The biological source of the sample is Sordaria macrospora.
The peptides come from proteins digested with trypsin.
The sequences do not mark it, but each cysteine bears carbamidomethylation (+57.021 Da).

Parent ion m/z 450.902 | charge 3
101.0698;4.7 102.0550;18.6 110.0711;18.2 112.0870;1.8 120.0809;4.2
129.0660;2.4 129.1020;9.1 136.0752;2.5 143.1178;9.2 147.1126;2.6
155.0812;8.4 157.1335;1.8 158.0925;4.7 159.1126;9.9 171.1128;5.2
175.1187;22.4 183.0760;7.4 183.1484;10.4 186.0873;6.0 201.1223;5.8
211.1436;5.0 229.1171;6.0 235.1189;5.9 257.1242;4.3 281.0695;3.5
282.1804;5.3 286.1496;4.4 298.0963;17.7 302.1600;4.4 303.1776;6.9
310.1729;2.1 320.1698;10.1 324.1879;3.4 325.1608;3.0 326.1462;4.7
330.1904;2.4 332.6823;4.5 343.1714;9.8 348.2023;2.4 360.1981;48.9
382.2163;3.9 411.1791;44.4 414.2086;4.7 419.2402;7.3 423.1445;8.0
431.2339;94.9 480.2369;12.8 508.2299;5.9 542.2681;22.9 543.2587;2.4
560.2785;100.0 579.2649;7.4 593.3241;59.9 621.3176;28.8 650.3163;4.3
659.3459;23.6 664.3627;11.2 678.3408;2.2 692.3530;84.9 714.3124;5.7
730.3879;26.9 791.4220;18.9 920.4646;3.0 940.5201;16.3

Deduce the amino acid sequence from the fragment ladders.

Neutral precursor mass: 1349.684 Da, from m/z 450.902 at charge 3+.

Reading from the C-terminal end, the y series starts at water plus a proton (19.018):
y1 175.1187: +156.1009 = R
y2 303.1776: +128.0589 = Q
y3 360.1981: +57.0205 = G
y4 431.2339: +71.0358 = A
y5 560.2785: +129.0446 = E
y6 659.3459: +99.0674 = V
y7 730.3879: +71.0420 = A
y9 940.5201: +210.1322 = a gap, perhaps L/I + P
Going from the last y ion to the whole peptide (MH+): 410.17 = an unread stretch

b ladder from the N-terminus, baseline proton = 1.007:
b 411.1791: +410.1718 = an unread stretch
b 508.2299: +97.0508 = P
b 621.3176: +113.0877 = L/I
b 692.3530: +71.0354 = A
b 791.4220: +99.0690 = V
b 920.4646: +129.0426 = E

Putting the steps together: [410.1718 Da]PLAVEAGQR. This is not a full sequence. L is written for L/I.

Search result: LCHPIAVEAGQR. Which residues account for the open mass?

Gap 410.1718 -> LC[Carbamidomethyl]H (410.174)
The peptide's calculated mass is 1349.687 Da.

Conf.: firm, 99%
Fragment assignments:
175.1187  y1
303.1776  y2
360.1981  y3
431.2339  y4
560.2785  y5
659.3459  y6
730.3879  y7
940.5201  y9
411.1791  b3
508.2299  b4
621.3176  b5
692.3530  b6
791.4220  b7
920.4646  b8
158.0925  y1-NH3
286.1496  y2-NH3
343.1714  y3-NH3
414.2086  y4-NH3
542.2681  y5-H2O
302.1600  b5-H2O++
480.2369  a4
593.3241  a5
664.3627  a6
129.0660  int(AG)
143.1178  int(AV-CO)
171.1128  int(AV)
183.1484  int(PI-CO)
186.0873  int(GQ)
201.1223  int(VE-CO)
211.1436  int(PI)
229.1171  int(VE)
235.1189  int(HP)
257.1242  int(AGQ)
282.1804  int(PIA)
298.0963  int(CH)
348.2023  int(HPI)
419.2402  int(HPIA)
101.0698  Q immonium
102.0550  E immonium
110.0711  H immonium
112.0870  R-NH3 immonium